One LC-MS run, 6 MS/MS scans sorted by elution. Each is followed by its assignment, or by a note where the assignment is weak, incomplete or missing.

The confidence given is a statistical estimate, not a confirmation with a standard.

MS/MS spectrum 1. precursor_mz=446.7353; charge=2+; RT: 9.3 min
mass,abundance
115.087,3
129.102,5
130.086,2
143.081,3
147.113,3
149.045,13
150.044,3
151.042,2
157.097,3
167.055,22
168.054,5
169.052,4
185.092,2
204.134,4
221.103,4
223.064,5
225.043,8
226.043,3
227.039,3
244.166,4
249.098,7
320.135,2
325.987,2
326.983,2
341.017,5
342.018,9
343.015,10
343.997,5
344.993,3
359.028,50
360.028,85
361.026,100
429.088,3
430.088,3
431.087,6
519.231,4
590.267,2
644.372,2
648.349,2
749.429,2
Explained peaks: {"147.113": "y1", "204.134": "y2", "644.372": "y7", "249.098": "b2", "320.135": "b3", "519.231": "b5", "590.267": "b6", "129.102": "y1-H2O", "130.086": "y1-NH3", "221.103": "a2"}
Possible identities:
  [Gln->pyro-Glu]-QHAQAAVGK	fairly high, 90%
Mods: cyclisation to pyroglutamate on the N-terminus; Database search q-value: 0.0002; Residues whose order the peaks leave open: Q1-H2, Q4-A5

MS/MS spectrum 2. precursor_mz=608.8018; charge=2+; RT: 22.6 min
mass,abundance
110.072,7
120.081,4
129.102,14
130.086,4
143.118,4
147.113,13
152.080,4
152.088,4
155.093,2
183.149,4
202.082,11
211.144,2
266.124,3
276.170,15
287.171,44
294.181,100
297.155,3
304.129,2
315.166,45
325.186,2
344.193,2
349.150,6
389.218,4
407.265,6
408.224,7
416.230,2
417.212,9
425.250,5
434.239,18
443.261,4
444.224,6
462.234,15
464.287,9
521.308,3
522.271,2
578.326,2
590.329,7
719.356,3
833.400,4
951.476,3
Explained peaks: {"147.113": "y1", "951.476": "y8", "266.124": "b2", "129.102": "y1-H2O", "130.086": "y1-NH3", "110.072": "imm H"}
Possible identities:
  HQEYAAEQLK	low, 60%

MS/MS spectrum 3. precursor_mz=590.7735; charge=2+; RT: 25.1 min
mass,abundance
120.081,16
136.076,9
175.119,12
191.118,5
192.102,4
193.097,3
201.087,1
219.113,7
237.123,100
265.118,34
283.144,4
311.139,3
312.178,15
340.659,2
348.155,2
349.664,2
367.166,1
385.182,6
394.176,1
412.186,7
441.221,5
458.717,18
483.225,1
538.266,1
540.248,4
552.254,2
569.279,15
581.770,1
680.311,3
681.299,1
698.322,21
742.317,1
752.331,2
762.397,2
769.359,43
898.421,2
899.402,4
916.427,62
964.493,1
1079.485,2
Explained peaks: {"175.119": "y1", "312.178": "y2", "441.221": "y3", "569.279": "y4", "698.322": "y5", "349.664": "y5^2+", "769.359": "y6", "385.182": "y6^2+", "916.427": "y7", "458.717": "y7^2+", "1079.485": "y8", "540.248": "y8^2+", "265.118": "b2", "412.186": "b3", "483.225": "b4", "552.254": "y4-NH3", "680.311": "y5-H2O", "681.299": "y5-NH3", "340.659": "y5-H2O^2+", "752.331": "y6-NH3", "898.421": "y7-H2O", "899.402": "y7-NH3", "394.176": "b3-H2O", "237.123": "a2", "581.770": "precursor-H2O^2+", "191.118": "internal-FA-CO", "201.087": "internal-AE", "219.113": "internal-FA", "283.144": "internal-YF-CO", "311.139": "internal-YF", "348.155": "internal-FAE", "120.081": "imm F", "136.076": "imm Y"}
Possible identities:
  TYFAEQEHR	high, 99%
Mods: none; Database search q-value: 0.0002; Residues whose order the peaks leave open: none

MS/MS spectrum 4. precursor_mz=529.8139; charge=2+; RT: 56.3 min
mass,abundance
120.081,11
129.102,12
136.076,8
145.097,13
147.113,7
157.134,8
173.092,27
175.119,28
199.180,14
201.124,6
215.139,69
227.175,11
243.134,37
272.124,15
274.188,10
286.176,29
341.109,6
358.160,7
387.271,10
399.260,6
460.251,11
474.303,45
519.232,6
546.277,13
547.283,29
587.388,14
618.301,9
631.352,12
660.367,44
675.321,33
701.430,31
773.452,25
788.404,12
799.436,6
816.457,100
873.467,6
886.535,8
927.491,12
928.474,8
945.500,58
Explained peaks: {"175.119": "y1", "460.251": "y4", "547.283": "y5", "660.367": "y6", "773.452": "y7", "886.535": "y8", "173.092": "b2", "286.176": "b3", "399.260": "b4", "145.097": "a2", "272.124": "internal-SPS"}
Possible identities:
  TALLLSPSTR	high, 99%
Mods: none; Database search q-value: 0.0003; Residues whose order the peaks leave open: T1-A2, P7-T9
Further peaks fit a co-eluting peptide: IEDNLSIVR (2+), giving b2 243.134, y2 274.188, b3 358.160, y3 387.271, y4 474.303, y5 587.388, y6 701.430, y7 816.457, y8 945.500

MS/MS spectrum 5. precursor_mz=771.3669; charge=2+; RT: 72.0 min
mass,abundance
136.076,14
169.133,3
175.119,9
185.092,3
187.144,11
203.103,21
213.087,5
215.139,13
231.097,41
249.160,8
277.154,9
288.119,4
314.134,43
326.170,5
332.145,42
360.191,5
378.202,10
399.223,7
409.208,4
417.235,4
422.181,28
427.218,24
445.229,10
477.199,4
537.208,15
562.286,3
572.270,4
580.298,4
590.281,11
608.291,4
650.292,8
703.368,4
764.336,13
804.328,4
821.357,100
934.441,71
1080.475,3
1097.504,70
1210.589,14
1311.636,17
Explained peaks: {"175.119": "y1", "422.181": "y3", "537.208": "y4", "650.292": "y5", "764.336": "y6", "821.357": "y7", "934.441": "y8", "1097.504": "y9", "1210.589": "y10", "1311.636": "y11", "231.097": "b2", "332.145": "b3", "445.229": "b4", "608.291": "b5", "804.328": "y7-NH3", "1080.475": "y9-NH3", "213.087": "b2-H2O", "314.134": "b3-H2O", "427.218": "b4-H2O", "590.281": "b5-H2O", "703.368": "b6-H2O", "203.103": "a2", "417.235": "a4", "580.298": "a5", "187.144": "internal-TL-CO", "215.139": "internal-TL", "249.160": "internal-LY-CO", "277.154": "internal-LY", "360.191": "internal-TLY-H2O", "378.202": "internal-TLY", "136.076": "imm Y"}
Possible identities:
  TETLYLGNIDSC[Carbamidomethyl]R	high, 99%
Mods: carbamidomethylation on C12; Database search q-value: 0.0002; Residues whose order the peaks leave open: T1-E2, S11-C12

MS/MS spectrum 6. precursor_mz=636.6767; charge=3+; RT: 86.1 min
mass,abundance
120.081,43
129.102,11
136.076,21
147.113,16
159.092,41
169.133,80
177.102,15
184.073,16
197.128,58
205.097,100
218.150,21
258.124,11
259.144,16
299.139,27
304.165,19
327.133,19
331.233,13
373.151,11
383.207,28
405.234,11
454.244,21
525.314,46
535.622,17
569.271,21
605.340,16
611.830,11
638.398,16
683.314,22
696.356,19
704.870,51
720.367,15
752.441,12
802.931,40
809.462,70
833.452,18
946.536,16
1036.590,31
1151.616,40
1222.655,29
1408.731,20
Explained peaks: {"147.113": "y1", "218.150": "y2", "331.233": "y3", "525.314": "y5", "638.398": "y6", "752.441": "y7", "809.462": "y8", "405.234": "y8^2+", "1036.590": "y11", "1151.616": "y12", "1222.655": "y13", "611.830": "y13^2+", "1408.731": "y14", "704.870": "y14^2+", "802.931": "y16^2+", "535.622": "y16^3+", "205.097": "b2", "304.165": "b3", "129.102": "y1-H2O", "696.356": "y14-NH3^2+", "383.207": "b4-H2O", "177.102": "a2", "169.133": "internal-VP-CO", "197.128": "internal-VP", "258.124": "internal-WA", "373.151": "internal-WAD", "454.244": "internal-PVWA", "569.271": "internal-PVWAD", "120.081": "imm F", "159.092": "imm W"}
Possible identities:
  FGVPVWADGGIGNIGHIAK	high, 99%
Mods: none; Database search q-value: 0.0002; Residues whose order the peaks leave open: F1-G2, P4-V5, G9-I11, G15-H16

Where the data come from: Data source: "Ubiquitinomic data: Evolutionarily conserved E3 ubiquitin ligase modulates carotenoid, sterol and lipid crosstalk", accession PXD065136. organism=Phaffia rhodozyma. The sample: strain: CBS 6938; genotype: wild type; material: cells; time: 12 h culture; extract: K-ε-GG ubiquitin remnant peptide enrichment. Digested with trypsin. The measurements used Q Exactive HF-X as the mass spectrometer and HCD for fragmentation.